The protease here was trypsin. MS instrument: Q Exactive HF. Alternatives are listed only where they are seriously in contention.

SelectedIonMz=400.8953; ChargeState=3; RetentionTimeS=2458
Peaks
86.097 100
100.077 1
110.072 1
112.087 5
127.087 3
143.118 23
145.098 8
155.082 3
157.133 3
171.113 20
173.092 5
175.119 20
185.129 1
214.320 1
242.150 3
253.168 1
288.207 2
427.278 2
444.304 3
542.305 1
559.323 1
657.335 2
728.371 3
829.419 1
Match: VAAIEDASRLR (moderate); else IGLATADDIRR (very low)
Observed mass: 1199.664 Da
Annotated peaks (best match): y1 = 175.119, y2 = 288.207, y3 = 444.304, b2 = 171.113, b3 = 242.150, y3-NH3 = 427.278, y7-NH3 = 829.419, y10-H2O²⁺ = 542.305, a2 = 143.118, internal AI-CO = 157.133, internal AI = 185.129, imm. L/I = 86.097, imm. R-NH3 = 112.087